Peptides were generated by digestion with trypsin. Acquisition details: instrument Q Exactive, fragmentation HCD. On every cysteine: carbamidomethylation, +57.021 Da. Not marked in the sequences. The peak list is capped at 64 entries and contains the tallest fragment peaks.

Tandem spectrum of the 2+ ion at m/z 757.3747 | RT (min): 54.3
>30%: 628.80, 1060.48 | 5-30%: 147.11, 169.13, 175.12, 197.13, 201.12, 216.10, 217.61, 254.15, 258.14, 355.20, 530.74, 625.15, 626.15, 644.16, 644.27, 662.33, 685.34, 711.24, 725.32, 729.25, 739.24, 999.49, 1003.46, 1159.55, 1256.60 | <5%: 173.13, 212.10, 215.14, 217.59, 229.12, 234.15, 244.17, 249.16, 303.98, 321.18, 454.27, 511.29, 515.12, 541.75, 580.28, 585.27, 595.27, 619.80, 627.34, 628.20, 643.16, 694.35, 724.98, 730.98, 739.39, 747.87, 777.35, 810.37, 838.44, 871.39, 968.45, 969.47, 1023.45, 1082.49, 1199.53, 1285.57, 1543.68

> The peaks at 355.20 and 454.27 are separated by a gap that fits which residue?
Subtraction gives 99.07, which matches the residue mass of valine (V) (99.07).

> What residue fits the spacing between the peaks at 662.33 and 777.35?
Subtraction gives 115.02, which matches the residue mass of asparagine (N) with deamidation (115.03).

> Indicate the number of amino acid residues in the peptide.
15 residues in total.

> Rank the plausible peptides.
{"SGLPVGPEN(deam)GEELSK": 0.98}

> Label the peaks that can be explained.
628.80 y12++
1060.48 y10+
169.13 int(PV-CO)
1256.60 y12+
1003.46 y9+
197.13 int(PV)
1159.55 y11+
201.12 int(LS)
147.11 y1+
258.14 b3+
254.15 int(PVG)
685.34 y13++
355.20 b4+
530.74 y10++
662.33 y6+
173.13 int(LS-CO)
234.15 y2+
511.29 b6+
777.35 y7+
454.27 b5+
619.80 y12-H2O++
580.28 y11++
595.27 int(PVGPEN(deam))

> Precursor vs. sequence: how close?
theoretical_mz=757.3727; error=+2.7 ppm.

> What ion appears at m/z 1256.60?
For m/z 1256.60, the assignment is y12+: the last 12 residues (PVGPENGEELSK), charge 1+.

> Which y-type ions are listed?
y1, y2, y6, y7, y9, y10, y11, y12 and y13.

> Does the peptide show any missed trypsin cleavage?
There are none.